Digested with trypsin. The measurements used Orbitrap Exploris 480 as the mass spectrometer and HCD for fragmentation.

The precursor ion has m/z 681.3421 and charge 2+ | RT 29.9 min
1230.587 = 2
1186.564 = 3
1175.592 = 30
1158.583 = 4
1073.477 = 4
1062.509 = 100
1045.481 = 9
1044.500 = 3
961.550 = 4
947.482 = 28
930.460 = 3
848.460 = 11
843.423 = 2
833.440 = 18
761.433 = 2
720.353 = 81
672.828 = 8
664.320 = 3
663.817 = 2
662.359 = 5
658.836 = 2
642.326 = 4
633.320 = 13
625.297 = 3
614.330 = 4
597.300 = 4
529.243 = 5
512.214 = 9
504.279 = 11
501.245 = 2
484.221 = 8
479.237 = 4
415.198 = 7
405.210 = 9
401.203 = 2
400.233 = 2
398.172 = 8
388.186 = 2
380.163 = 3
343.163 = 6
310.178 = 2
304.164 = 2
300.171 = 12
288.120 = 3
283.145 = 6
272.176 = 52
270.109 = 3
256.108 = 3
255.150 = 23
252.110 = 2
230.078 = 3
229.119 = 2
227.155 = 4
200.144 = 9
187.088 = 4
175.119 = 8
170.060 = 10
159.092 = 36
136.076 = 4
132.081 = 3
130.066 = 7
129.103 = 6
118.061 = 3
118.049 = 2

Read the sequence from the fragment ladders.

Since the precursor at m/z 681.3421 has charge 2+, its neutral mass is 1360.670 Da.

y ions in order from the C-terminus, measured from water plus a proton (19.018):
y1 175.119: +156.101 = R
y2 304.164: +129.045 = E
y3 405.210: +101.046 = T
y4 504.279: +99.069 = V
y5 633.320: +129.041 = E
y6 720.353: +87.033 = S
y7 833.440: +113.087 = L/I
y8 947.482: +114.042 = N
y9 1062.509: +115.027 = D
y10 1175.592: +113.083 = L/I
Last y -> MH+ (whole peptide): 186.08 = W

b ions, from the N-terminus, starting at a proton (1.007):
b2 300.171: +299.164 = a gap (could be L/I + W, in either order)
b3 415.198: +115.027 = D
b4 529.243: +114.045 = N
b5 642.326: +113.083 = L/I

The peptide that matches is WLDNISEVTER, with a calculated mass of 1360.662 Da. Caveat: nothing in these steps tells L from I.

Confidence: very strong
Peak assignments:
175.119	y1
304.164	y2
405.210	y3
504.279	y4
633.320	y5
720.353	y6
833.440	y7
947.482	y8
1062.509	y9
1175.592	y10
300.171	b2
415.198	b3
529.243	b4
642.326	b5
388.186	y3-NH3
930.460	y8-NH3
1044.500	y9-H2O
1045.481	y9-NH3
512.214	b4-NH3
625.297	b5-NH3
272.176	a2
501.245	a4
614.330	a5
672.828	precursor-NH3++
229.119	LD internal
230.078	DN internal
343.163	LDN internal
159.092	imm(W)
Probable second peptide in the scan: GTELISVYVPAGR, 2+, precursor 681.38. Ions: b3 288.120, y4 400.233, b4 401.203, y6 662.359, y7 761.433, y8 848.460, y9 961.550